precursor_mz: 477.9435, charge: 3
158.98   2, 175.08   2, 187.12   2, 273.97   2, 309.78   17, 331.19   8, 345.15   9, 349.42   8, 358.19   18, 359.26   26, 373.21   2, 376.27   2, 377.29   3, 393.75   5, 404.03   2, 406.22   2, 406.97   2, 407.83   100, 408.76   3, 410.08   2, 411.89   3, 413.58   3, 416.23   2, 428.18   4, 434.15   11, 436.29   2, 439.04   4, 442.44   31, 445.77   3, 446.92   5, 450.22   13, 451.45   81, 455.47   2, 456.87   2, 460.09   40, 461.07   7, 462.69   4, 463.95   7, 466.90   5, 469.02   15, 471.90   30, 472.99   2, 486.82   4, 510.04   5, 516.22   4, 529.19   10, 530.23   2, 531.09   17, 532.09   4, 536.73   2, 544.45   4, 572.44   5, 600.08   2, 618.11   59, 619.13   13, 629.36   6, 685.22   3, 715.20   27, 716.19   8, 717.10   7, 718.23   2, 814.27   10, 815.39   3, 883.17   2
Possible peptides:
  [TMT6plex]-SVLWVSADGLR - confident, 99%
Modified residues: a TMT 6/10/11-plex tag on the N-terminus | Theoretical neutral mass: 1430.8085 Da | Intensity explained: 71% | Backbone bonds with an ion: 8 of 10 | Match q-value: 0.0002 | Residues the ladder does not order: S1-V2, G9-L10
Fragment assignments:
- 407.83: b5^2
- 451.45: b6^2
- 618.11: y6
- 460.09: y4
- 471.90: p-18^3
- 715.20: b4
- 359.26: y7^2
- 358.19: b4^2
- 531.09: y5
- 309.78: y6^2
- 619.13: y6 iso1
- 529.19: b3
- 814.27: b5
- 345.15: y3
- 716.19: b4 iso1
- 461.07: y4 iso1
- 629.36: b10^2
- 532.09: y5 iso1
- 815.39: b5 iso1
- 416.23: b2
- 158.98: imm W
- 530.23: b3 iso1

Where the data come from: Species sampled: Mus musculus. Peptides were generated by digestion with trypsin. Fragmentation: CID. Fragments were measured at unit resolution, so match them within 0.5 m/z.